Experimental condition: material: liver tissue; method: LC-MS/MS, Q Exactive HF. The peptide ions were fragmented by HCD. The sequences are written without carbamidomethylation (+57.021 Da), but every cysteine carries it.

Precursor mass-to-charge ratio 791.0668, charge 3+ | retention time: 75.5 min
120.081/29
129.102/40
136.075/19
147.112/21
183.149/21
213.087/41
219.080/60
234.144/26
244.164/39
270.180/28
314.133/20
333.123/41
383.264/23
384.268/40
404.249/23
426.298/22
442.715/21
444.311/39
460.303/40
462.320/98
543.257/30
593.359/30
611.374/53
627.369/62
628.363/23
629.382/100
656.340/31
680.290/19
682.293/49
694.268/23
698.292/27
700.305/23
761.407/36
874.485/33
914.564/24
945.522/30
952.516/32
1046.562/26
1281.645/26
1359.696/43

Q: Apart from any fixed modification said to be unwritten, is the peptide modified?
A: Yes, it carries oxidation on M1.

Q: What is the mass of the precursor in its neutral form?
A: Applying (m/z − 1.00728) × 3 yields 2370.179 Da.

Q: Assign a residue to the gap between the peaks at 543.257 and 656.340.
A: With a residue mass of 113.084, leucine or isoleucine (L/I) matches the gap of 113.083.

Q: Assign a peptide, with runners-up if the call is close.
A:
1) M(ox)ANPIIGNGGAPDTTALDELGLSK: high, 99%

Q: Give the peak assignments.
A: 147.112 = y1, 234.144 = y2, 404.249 = y4, 761.407 = y7, 874.485 = y8, 945.522 = y9, 1046.562 = y10, 1359.696 = y13, 219.080 = b2, 333.123 = b3, 543.257 = b5, 656.340 = b6, 129.102 = y1-H2O, 628.363 = y6-H2O, 314.133 = int(PDT)

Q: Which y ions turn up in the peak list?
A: y1, y2, y4, y7, y8, y9, y10 and y13.

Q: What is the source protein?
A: Carbamoyl-phosphate synthase [ammonia], mitochondrial (CPS1, P31327), residues 96 to 119.